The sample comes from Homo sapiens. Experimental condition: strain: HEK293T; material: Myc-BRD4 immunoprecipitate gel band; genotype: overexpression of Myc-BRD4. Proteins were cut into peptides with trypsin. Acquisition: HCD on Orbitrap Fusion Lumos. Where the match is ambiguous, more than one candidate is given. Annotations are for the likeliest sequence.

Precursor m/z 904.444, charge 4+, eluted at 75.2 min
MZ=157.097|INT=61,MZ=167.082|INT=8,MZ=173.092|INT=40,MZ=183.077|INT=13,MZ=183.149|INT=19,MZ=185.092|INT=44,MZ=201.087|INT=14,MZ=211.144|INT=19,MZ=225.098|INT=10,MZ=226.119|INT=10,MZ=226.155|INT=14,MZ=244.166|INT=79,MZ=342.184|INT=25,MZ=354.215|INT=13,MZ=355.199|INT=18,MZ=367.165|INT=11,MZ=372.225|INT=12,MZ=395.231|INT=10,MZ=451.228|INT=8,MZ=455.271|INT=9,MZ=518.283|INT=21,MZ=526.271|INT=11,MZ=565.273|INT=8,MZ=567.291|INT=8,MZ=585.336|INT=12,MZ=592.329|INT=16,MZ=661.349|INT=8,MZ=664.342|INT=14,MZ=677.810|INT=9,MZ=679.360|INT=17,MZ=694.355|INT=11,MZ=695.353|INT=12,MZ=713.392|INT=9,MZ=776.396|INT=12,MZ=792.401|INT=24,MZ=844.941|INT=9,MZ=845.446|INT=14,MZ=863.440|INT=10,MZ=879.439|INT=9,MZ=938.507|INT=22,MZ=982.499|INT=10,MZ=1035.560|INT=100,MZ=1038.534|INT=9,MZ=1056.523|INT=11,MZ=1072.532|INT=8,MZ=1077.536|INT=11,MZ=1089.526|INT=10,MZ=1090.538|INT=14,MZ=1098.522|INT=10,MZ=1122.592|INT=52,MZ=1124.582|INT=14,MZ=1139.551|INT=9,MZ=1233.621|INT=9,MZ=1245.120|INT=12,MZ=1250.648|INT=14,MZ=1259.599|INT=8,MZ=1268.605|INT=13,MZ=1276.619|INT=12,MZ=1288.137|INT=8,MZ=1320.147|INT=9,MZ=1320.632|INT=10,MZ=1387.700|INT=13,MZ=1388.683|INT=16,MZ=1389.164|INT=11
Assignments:
ion	m/z
internal-PS-CO	157.097
internal-PS-H2O	167.082
a2	173.092
b2-H2O	183.077
internal-PL-CO	183.149
internal-PS	185.092
b2	201.087
internal-PL	211.144
internal-HS	225.098
internal-PQ	226.119
y2-H2O	226.155
y2	244.166
internal-PLM	342.184
y3-H2O	354.215
y3-NH3	355.199
b4-H2O	367.165
y3	372.225
internal-PSPL	395.231
internal-PPQQ	451.228
internal-PLMI	455.271
y9 2+	518.283
internal-PSPLM	526.271
internal-PPQQN	565.273
internal-PQQNV	567.291
y5	585.336
internal-PLMIH	592.329
internal-PPQQNV	664.342
internal-PLMIHS	679.360
y12 2+	694.355
y6	713.392
y15 2+	844.941
y15 2+ 13C	845.446
y8	938.507
y17 2+	982.499
y9	1035.560
y28 3+	1077.536
y19 2+	1090.538
y10	1122.592
y11-NH3	1233.621
y11	1250.648
y22 2+	1276.619
y23-CH4SO 2+	1288.137
y23 2+	1320.147
y12	1387.700
Proposed sequence: EAPSPLMIHSPQM(+15.99)SQ(+0.98)FQSLTHQSPPQQNVQPK, possible, 50% or EAPSPLM(+15.99)IHSPQMSQ(+0.98)FQSLTHQSPPQQNVQPK, unlikely, 30% or EAPSPLM(+15.99)IHSPQMSQFQSLTHQSPPQQNVQPK with an M+1 precursor, unlikely, 10%
Observed mass: 3613.747 Da